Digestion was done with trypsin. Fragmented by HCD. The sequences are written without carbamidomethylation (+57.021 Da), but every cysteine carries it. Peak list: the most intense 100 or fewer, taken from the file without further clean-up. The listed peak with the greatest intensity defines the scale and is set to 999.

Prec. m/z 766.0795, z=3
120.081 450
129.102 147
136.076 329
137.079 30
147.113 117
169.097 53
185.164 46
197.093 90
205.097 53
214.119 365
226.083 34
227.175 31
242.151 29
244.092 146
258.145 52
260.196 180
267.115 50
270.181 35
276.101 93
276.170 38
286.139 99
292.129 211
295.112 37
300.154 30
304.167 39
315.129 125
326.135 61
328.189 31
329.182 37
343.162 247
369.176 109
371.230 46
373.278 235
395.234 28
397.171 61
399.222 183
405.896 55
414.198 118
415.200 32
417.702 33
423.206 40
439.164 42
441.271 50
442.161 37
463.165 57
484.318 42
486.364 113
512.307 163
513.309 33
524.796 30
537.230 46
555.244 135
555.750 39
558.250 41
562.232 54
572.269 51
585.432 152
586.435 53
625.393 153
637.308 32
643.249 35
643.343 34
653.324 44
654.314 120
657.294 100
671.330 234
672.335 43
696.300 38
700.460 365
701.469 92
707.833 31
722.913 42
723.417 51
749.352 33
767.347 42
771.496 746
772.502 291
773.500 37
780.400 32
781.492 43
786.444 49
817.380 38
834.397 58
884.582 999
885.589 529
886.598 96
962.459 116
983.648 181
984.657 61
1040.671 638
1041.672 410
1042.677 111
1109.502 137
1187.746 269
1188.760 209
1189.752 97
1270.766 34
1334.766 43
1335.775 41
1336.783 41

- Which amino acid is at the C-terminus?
  Lysine (K)

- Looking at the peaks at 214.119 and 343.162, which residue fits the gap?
  Here the gap is 129.043, a match for glutamate (E) with its residue mass of 129.043.

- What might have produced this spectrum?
  VNEASGLYQM(ox)FGVLADVILLK (confidence 99%)

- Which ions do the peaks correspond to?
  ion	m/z
immonium F	120.081
y(1)-H2O	129.102
immonium Y	136.076
immonium Y M+1	137.079
y(1)	147.113
b(2)-NH3	197.093
int. FG	205.097
b(2)	214.119
int. NE-H2O	226.083
int. IL	227.175
int. NE	244.092
int. SGL	258.145
y(2)	260.196
int. M(ox)F-CO	267.115
int. GVL	270.181
int. QM(ox)	276.101
int. ADV	286.139
int. YQ	292.129
int. M(ox)F	295.112
int. LAD	300.154
int. FGV	304.167
int. NEA	315.129
b(3)-NH3	326.135
int. ASGL	329.182
b(3)	343.162
y(3)	373.278
b(4)-NH3	397.171
int. VLAD	399.222
b(4)	414.198
b(4) M+1	415.200
int. YQM(ox)	439.164
int. DVIL	441.271
y(4)	486.364
b(6)	558.250
y(5)	585.432
y(5) M+1	586.435
a(7)	643.343
b(7)-H2O	653.324
b(7)-NH3	654.314
b(7)	671.330
b(7) M+1	672.335
y(6)	700.460
y(6) M+1	701.469
y(13)-H2O²⁺	722.913
y(13)-H2O²⁺ M+1	723.417
y(7)	771.496
y(7) M+1	772.502
y(7) M+2	773.500
b(8)-NH3	817.380
b(8)	834.397
y(8)	884.582
y(8) M+1	885.589
y(8) M+2	886.598
b(9)	962.459
y(9)	983.648
y(9) M+1	984.657
y(10)	1040.671
y(10) M+1	1041.672
y(10) M+2	1042.677
b(10)	1109.502
y(11)	1187.746
y(11) M+1	1188.760
y(12)-CH4SO	1270.766
y(12)	1334.766
y(12) M+1	1335.775
y(12) M+2	1336.783

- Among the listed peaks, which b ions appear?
  b2, b3, b4, b6, b7, b8, b9 and b10.